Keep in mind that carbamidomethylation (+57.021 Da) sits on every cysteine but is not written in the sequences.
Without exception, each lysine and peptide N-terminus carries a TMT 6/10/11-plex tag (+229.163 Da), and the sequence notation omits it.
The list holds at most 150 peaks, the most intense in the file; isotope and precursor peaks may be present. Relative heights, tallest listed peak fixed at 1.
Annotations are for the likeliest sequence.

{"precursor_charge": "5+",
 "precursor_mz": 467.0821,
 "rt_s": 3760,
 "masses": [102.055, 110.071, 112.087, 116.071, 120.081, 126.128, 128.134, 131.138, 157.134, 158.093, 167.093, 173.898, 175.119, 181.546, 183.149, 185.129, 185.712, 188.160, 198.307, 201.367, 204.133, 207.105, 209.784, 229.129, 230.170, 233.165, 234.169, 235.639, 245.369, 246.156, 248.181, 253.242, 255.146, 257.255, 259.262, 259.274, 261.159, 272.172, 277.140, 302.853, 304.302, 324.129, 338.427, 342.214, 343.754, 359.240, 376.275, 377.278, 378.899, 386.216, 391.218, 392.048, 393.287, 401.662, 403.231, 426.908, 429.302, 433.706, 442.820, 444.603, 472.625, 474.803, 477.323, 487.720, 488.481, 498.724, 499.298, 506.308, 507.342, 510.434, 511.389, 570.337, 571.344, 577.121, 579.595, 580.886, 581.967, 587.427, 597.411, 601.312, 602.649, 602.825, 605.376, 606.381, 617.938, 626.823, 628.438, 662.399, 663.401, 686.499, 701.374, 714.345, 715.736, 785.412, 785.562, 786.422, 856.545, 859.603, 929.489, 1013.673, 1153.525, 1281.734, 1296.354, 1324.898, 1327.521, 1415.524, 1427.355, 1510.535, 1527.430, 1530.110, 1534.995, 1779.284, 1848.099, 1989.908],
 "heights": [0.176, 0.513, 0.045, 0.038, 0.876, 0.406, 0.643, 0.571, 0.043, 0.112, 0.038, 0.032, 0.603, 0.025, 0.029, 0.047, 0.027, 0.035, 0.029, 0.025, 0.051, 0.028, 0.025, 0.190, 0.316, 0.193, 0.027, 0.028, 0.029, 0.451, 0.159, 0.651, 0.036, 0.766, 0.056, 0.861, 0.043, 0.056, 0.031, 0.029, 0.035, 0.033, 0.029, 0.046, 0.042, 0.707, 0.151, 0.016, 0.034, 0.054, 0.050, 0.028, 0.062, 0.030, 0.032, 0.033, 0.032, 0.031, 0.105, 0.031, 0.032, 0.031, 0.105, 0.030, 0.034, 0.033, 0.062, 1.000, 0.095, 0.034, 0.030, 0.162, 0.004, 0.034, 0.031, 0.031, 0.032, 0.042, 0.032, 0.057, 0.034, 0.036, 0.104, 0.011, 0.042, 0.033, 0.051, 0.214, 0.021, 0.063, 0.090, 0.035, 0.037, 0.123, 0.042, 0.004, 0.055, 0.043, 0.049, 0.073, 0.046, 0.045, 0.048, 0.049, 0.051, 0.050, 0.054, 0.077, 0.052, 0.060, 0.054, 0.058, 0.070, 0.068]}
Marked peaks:
175.119	y1 +R
246.156	y2 +A
359.240	y3 +I
506.308	y4 +F
605.376	y5 +V
662.399	y6 +G
587.427	b1 +K
686.499	b2 +V
343.754	b2(2+)
785.562	b3 +V
393.287	b3(2+)
442.820	b4(2+) +V
1013.673	b5 +E
507.342	b5(2+)
158.093	y1-17
229.129	y2-17
342.214	y3-17
602.825	y10-17(2+)
157.134	int. IA-28
185.129	int. IA
233.165	int. FI-28
261.159	int. FI
324.129	int. HEG
391.218	int. PHR
714.345	int. PHRHEG
102.055	immonium E
110.071	immonium H
112.087	immonium R-17
120.081	immonium F
230.170	intact tag
126.128	reporter
128.134	reporter
131.138	reporter
234.169	int. FI-28 iso1
606.381	y5 iso1
663.401	y6 iso1
Peptide: KVVVEPHRHEGVFIAR (0.99)
Theoretical neutral mass: 2330.3741 Da
Cleavages seen: 11 of 15
Organism: Mytilus galloprovincialis
Neutral mass: 2330.374 Da
Residues whose order the peaks leave open: P6-E10

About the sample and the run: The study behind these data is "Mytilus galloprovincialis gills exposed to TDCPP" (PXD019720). Sampled organism(s): Mytilus galloprovincialis. Experimental condition: run type: fraction series; material: gills; mixed conditions: control, solvent control (acetone) and TDCPP 10 µg/L at 7 and 28 days; extract: high pH reversed-phase peptide fraction; fraction: fraction 7. Peptides were generated by digestion with trypsin. The data come from LTQ Orbitrap Elite.